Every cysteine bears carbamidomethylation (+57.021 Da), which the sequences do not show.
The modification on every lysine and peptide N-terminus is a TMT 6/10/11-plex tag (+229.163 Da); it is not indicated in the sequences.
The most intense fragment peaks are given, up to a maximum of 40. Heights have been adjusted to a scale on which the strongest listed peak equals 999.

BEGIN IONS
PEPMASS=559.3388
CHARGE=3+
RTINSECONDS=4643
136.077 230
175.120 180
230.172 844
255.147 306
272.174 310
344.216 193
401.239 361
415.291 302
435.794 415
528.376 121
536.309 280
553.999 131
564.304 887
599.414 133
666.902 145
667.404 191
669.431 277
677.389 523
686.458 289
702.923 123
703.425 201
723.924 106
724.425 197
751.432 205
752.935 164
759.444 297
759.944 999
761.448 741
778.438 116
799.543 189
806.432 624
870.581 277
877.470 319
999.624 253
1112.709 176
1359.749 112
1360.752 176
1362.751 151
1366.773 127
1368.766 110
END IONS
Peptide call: NGYLEALGKPR
ID confidence: confident, 99%
Modified residues: only the fixed ones | Molecular formula: C70[13C]8H128N18[15N]2O20 | Theoretical neutral mass: 1674.9823 Da | Precursor error: +7.3 ppm | Bonds covered: 9 of 10 | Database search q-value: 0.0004 | Protein match: Band 7 protein (Dhaf_3314, B8G2I2) | Location: 192-202 | Organism: Desulfitobacterium hafniense | Precursor neutral mass: 1674.995 Da
What each peak is: 136.077 [Imm-Y], 175.120 [y1], 230.172 [intact tag], 255.147 [y2-NH3], 272.174 [y2], 344.216 [b1], 401.239 [b2], 415.291 [internal-GK], 435.794 [y6²⁺], 528.376 [internal-LGK], 536.309 [a3], 564.304 [b3], 599.414 [internal-ALGK], 666.902 [y10²⁺], 667.404 [y10²⁺ M+1], 669.431 [y4-NH3], 677.389 [b4], 686.458 [y4], 702.923 [b9²⁺], 703.425 [b9²⁺ M+1], 778.438 [a5], 799.543 [y5], 806.432 [b5], 870.581 [y6], 877.470 [b6], 999.624 [y7], 1112.709 [y8]

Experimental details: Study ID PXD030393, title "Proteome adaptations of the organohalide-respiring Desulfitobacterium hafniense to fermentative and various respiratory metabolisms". Material from Desulfitobacterium hafniense DCB-2 was analysed. Protein cleavage by trypsin. Mass spectrometer: Orbitrap Fusion Lumos. Fragmentation method: HCD.